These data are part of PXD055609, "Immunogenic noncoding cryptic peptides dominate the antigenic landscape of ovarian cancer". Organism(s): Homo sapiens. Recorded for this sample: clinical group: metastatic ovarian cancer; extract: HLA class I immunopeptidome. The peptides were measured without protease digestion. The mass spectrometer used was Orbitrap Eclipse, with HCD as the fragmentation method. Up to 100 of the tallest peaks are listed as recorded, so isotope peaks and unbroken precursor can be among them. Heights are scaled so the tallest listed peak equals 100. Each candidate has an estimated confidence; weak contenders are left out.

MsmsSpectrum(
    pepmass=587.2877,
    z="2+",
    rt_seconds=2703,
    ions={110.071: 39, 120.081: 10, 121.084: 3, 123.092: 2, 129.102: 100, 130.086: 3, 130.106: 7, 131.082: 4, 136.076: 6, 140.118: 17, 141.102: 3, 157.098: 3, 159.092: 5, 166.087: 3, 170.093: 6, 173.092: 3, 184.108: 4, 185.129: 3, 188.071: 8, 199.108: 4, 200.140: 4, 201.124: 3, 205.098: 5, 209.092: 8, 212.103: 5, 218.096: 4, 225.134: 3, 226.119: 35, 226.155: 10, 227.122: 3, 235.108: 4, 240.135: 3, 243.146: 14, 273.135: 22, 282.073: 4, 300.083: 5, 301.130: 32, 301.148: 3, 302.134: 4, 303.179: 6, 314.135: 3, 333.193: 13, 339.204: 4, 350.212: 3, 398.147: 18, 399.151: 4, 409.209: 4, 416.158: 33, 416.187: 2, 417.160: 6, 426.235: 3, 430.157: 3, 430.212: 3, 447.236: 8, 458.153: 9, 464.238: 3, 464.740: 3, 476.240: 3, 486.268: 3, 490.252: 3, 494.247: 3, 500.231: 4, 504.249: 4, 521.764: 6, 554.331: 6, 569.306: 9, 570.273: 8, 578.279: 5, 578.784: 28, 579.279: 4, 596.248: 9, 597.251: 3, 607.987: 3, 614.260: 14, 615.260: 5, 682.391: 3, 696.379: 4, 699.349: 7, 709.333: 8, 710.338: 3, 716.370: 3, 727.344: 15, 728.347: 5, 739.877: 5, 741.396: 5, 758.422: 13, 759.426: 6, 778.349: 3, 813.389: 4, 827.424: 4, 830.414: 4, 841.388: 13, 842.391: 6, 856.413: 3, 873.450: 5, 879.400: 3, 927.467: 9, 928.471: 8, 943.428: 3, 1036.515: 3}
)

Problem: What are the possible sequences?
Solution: HYDPTINKW [99%]

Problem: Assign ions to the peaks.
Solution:
ion	m/z
y1	205.098
y2	333.193
y3	447.236
y6	758.422
y7	873.450
y8	1036.515
b2	301.130
b3	416.158
b5	614.260
b6	727.344
b7	841.388
y3-NH3	430.212
y6-NH3	741.396
b3-H2O	398.147
b5-H2O	596.248
b6-H2O	709.333
b8-H2O^2+	476.240
a2	273.135
a6	699.349
a7	813.389
parent-H2O^2+	578.279
int PT	199.108
int NK	243.146
int DPT	314.135
int PTIN	426.235
int PTINK	554.331
immonium H	110.071
immonium Y	136.076
immonium W	159.092
b2 isotope	302.134
b3-H2O isotope	399.151
b3 isotope	417.160
b5-H2O isotope	597.251
b5 isotope	615.260
b6-H2O isotope	710.338
b6 isotope	728.347
y6 isotope	759.426
b7 isotope	842.391

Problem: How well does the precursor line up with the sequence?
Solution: Compared with the calculated m/z (587.2880), the error amounts to -0.5 ppm.

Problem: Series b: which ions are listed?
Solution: b2, b3, b5, b6 and b7.

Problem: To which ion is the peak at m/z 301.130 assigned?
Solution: The ion b2 accounts for m/z 301.130: the first 2 residues (HY), charge 1+.

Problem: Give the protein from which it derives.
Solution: Ectoderm-neural cortex protein 1 (ENC1, O14682), residues 416 to 424.